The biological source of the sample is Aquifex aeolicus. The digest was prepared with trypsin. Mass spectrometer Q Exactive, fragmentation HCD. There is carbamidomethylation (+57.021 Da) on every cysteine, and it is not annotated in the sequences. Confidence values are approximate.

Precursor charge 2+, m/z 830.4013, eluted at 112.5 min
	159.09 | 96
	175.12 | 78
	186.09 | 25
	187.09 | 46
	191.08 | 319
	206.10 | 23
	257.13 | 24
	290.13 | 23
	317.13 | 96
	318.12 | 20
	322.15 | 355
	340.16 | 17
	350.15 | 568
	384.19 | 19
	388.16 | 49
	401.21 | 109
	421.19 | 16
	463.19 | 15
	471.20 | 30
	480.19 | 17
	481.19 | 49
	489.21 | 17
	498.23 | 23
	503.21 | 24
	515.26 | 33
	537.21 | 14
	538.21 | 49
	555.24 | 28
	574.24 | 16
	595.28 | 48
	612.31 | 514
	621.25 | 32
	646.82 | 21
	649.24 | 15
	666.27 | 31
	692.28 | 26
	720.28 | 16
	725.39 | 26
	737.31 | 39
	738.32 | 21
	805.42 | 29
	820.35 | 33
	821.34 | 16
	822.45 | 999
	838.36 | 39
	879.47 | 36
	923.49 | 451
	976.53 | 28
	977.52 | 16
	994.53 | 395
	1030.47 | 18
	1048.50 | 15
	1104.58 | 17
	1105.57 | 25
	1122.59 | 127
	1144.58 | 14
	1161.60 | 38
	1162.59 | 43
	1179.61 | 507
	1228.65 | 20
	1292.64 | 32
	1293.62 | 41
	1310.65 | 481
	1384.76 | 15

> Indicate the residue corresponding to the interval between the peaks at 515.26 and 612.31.
It works out to 97.05, which fits proline (P) (residue mass 97.05).

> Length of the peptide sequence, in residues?
Residue count: 14.

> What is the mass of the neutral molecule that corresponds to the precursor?
The value is 1658.788 Da, the product of (m/z − 1.00728) and 2.

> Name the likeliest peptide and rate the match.
YWMGQATPIPNPER (prob. 0.99)

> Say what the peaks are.
y7 = 822.45; b2 = 350.15; y5 = 612.31; y11 = 1179.61; y12 = 1310.65; y8 = 923.49; y9 = 994.53; a2 = 322.15; y10 = 1122.59; y3 = 401.21; immonium W = 159.09; int MGQ = 317.13; y1 = 175.12; b3 = 481.19; b4 = 538.21; int MGQA = 388.16; y5-NH3 = 595.28; y11-NH3 = 1162.59; y12-NH3 = 1293.62; b6 = 737.31; b7 = 838.36; y11-H2O = 1161.60; b7-H2O = 820.35; y4 = 515.26; y12-H2O = 1292.64; b5 = 666.27; y7-NH3 = 805.42; y9-H2O = 976.53; y6 = 725.39; y10-NH3 = 1105.57; int GQ = 186.09; int GQA = 257.13; int WM-CO = 290.13; y4-NH3 = 498.23; y12-H2O++ = 646.82; int WM = 318.12; y3-NH3 = 384.19; b9-H2O = 1030.47; y10-H2O = 1104.58; b6-NH3 = 720.28; b9 = 1048.50; b5-NH3 = 649.24

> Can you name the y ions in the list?
y1, y3, y4, y5, y6, y7, y8, y9, y10, y11 and y12.

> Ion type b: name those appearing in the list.
b2, b3, b4, b5, b6, b7 and b9.